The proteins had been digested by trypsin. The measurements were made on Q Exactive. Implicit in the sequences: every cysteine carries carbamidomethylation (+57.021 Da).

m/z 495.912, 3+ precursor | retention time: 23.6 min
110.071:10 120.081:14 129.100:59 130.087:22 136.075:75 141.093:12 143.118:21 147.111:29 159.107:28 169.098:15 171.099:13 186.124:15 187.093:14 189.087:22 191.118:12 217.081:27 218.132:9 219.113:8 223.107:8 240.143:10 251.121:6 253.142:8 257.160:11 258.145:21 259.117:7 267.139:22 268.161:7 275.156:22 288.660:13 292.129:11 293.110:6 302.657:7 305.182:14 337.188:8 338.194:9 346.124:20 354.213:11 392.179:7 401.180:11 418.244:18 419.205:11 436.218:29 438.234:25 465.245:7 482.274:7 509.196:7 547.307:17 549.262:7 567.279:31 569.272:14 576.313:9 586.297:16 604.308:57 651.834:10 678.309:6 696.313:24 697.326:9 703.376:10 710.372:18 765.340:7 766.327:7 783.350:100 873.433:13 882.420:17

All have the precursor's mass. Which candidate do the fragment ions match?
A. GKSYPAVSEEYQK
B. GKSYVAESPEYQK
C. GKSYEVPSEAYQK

Choose A, GKSYPAVSEEYQK. b and y ion matches: 13 for A, 5 for B and 4 for C.

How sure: 0.99
Peak assignments: 147.111 y1, 438.234 y3, 567.279 y4, 696.313 y5, 783.350 y6, 392.179 y6++, 882.420 y7, 186.124 b2, 436.218 b4, 267.139 b5++, 604.308 b6, 302.657 b6++, 703.376 b7, 130.087 y1-NH3, 257.160 y2-H2O, 258.145 y2-NH3, 549.262 y4-H2O, 678.309 y5-H2O, 765.340 y6-H2O, 766.327 y6-NH3, 169.098 b2-NH3, 586.297 b6-H2O, 576.313 a6, 189.087 internal SE-CO, 217.081 internal SE, 292.129 internal YQ, 346.124 internal SEE, 136.075 Y immonium